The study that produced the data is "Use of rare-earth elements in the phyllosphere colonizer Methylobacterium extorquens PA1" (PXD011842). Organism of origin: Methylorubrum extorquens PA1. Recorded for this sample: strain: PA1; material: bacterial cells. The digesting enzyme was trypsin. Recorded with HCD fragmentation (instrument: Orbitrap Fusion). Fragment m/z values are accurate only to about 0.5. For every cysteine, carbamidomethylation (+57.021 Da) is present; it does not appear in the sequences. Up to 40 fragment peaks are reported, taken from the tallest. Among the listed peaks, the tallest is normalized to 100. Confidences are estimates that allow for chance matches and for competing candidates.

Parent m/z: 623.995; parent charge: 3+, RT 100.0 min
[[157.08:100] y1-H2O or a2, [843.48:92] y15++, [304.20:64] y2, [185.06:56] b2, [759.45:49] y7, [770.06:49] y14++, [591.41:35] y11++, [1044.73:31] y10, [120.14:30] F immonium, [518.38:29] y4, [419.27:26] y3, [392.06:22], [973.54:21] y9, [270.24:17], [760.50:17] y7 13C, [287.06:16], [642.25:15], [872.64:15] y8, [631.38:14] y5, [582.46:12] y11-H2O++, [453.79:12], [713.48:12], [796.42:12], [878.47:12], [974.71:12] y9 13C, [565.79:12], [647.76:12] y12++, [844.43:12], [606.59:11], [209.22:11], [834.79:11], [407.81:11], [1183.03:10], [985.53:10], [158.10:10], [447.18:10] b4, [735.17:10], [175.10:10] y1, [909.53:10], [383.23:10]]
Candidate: ALFDEIHATLGALVDER (0.99)
Modified residues: none; Bonds covered: 14 of 16; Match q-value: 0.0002; Residues the ladder does not order: A1-L2, G11-A12